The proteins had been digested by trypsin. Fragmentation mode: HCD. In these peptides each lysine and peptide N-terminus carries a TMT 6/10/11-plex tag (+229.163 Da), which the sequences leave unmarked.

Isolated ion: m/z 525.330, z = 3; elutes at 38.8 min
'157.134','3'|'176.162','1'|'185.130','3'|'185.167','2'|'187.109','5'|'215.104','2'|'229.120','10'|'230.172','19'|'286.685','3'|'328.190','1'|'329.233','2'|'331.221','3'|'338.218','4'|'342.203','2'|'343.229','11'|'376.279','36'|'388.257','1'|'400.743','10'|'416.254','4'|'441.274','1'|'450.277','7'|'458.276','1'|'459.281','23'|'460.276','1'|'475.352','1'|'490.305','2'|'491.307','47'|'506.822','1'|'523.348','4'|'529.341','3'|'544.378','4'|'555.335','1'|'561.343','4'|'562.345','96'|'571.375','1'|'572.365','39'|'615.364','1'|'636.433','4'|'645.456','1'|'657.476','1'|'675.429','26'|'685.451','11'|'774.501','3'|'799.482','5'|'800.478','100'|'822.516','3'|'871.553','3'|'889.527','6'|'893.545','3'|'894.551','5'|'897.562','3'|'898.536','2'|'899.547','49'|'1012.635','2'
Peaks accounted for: y1 +K 376.28, y2 +D 491.31, y3 +A 562.35, y4 +I 675.43, y4²⁺ 338.22, y5 +V 774.50, y6 +D 889.53, b1 +T 331.22, b2 +Q 459.28, b3 +L 572.37, b4 +I 685.45, b5 +D 800.48, b6 +V 899.55, b7 +I 1012.64, b2-H2O 441.27, b3-NH3 555.34, a6 871.55, int(IA-CO) 157.13, int(IA) 185.13, int(DV-CO) 187.11, int(DV) 215.10, int(ID) 229.12, int(IDV) 328.19, int(LID) 342.20, tag ion 230.17
Rank 1: TQLIDVIADK (confidence 0.99)
PTMs: only the fixed ones | Elemental formula: C65[13C]8H126N14[15N]2O21 | Explained intensity: 85% | Bond coverage: 9 of 9 | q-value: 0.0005 | Precursor neutral mass: 1572.968 Da